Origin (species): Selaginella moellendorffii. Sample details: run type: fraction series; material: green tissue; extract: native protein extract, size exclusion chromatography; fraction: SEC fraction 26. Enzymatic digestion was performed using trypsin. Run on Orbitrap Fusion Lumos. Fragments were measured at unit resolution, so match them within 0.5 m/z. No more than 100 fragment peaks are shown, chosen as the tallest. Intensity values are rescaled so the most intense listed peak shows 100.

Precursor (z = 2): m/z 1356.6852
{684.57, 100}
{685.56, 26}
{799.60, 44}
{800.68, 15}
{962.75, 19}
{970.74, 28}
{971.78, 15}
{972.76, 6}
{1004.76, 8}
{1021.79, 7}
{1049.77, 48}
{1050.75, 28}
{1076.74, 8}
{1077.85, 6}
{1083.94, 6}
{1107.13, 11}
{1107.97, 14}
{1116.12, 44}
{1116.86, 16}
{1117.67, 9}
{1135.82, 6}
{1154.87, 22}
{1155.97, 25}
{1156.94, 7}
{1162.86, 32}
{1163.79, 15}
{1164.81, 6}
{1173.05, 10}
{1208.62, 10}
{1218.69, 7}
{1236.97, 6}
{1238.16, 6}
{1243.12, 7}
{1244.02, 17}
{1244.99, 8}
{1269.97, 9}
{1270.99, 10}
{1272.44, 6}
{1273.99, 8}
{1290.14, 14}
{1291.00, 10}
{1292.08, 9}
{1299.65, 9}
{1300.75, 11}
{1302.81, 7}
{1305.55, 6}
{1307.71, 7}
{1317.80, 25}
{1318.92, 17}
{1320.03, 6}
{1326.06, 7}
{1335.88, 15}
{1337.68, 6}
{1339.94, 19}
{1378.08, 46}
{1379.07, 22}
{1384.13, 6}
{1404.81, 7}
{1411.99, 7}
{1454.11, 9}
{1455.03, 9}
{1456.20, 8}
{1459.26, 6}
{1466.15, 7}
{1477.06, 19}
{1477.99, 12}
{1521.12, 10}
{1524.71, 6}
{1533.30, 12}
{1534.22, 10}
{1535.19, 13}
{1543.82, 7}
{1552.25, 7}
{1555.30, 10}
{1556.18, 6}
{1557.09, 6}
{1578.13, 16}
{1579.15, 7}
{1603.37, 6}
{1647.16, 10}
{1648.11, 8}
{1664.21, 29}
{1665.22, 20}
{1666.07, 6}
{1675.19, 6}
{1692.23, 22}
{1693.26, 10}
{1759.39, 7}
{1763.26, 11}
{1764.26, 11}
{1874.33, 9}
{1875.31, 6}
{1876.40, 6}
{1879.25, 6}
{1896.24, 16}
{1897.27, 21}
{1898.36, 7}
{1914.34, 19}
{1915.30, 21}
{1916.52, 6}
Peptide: FAYVLNELANTVSQLSYDPGNGALR
Confidence: 0.99
Modifications: none; Molecular formula: C121H186N32O39; Monoisotopic mass: 2711.3555 Da; Precursor error: +0.1 ppm; Bond coverage: 11 of 24; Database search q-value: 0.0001; Protein: 6-phosphogluconolactonase (SELMODRAFT_132594, D8T5U3); Species: Selaginella moellendorffii; Order taken from the database: F1-V4, L5-L8, S13-Q14, P19-R25
Explained peaks: 684.57 [y7]; 685.56 [y7 M+1]; 799.60 [y8]; 800.68 [y8 M+1]; 962.75 [y9]; 1004.76 [b9-NH3]; 1021.79 [b9]; 1049.77 [y10]; 1050.75 [y10 M+1]; 1107.97 [a10 or y21-H2O++]; 1116.86 [y21++]; 1135.82 [b10]; 1162.86 [y11]; 1163.79 [y11 M+1]; 1236.97 [b11]; 1238.16 [b11 M+1]; 1273.99 [y12-NH3]; 1335.88 [b12]; 1378.08 [y13]; 1379.07 [y13 M+1]; 1477.06 [y14]; 1477.99 [y14 M+1]; 1578.13 [y15]; 1579.15 [y15 M+1]; 1647.16 [b15-NH3]; 1648.11 [b15-NH3 M+1]; 1664.21 [b15]; 1665.22 [b15 M+1]; 1675.19 [y16-NH3]; 1692.23 [y16]; 1693.26 [y16 M+1]; 1763.26 [y17]; 1764.26 [y17 M+1]; 1896.24 [b17-H2O]; 1897.27 [b17-NH3]; 1898.36 [b17-NH3 M+1]; 1914.34 [b17]; 1915.30 [b17 M+1]